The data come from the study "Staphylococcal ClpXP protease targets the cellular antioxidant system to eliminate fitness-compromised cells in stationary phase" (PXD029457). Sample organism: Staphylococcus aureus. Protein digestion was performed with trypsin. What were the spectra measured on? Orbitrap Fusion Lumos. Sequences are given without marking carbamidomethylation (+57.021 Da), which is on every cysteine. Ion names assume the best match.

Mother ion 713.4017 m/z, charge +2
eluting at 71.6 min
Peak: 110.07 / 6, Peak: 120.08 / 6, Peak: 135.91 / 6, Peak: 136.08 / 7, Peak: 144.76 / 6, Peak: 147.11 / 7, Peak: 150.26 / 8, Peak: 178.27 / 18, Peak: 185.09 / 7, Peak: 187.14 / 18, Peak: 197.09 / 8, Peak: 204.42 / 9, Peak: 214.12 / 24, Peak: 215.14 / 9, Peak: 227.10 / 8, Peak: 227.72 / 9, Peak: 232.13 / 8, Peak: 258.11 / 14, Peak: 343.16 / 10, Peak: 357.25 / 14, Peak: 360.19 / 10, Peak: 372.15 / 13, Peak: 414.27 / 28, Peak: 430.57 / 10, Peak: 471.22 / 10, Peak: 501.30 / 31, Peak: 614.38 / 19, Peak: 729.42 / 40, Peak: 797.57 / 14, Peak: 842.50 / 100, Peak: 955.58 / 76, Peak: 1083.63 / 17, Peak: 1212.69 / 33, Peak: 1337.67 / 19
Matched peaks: 147.11 [y1] | 357.25 [y3] | 414.27 [y4] | 501.30 [y5] | 614.38 [y6] | 729.42 [y7] | 842.50 [y8] | 955.58 [y9] | 1083.63 [y10] | 1212.69 [y11] | 214.12 [b2] | 343.16 [b3] | 471.22 [b4] | 197.09 [b2-NH3] | 258.11 [internal EQ] | 372.15 [internal NEQ]
Candidate peptides:
1. VNEQIIDISGPLK - almost certain, 99%
Mods: none | Chemical formula: C63H108N16O21 | Share of listed intensity explained: 72% | Bonds covered: 10 of 12 | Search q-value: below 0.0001 | Observed mass: 1424.789 Da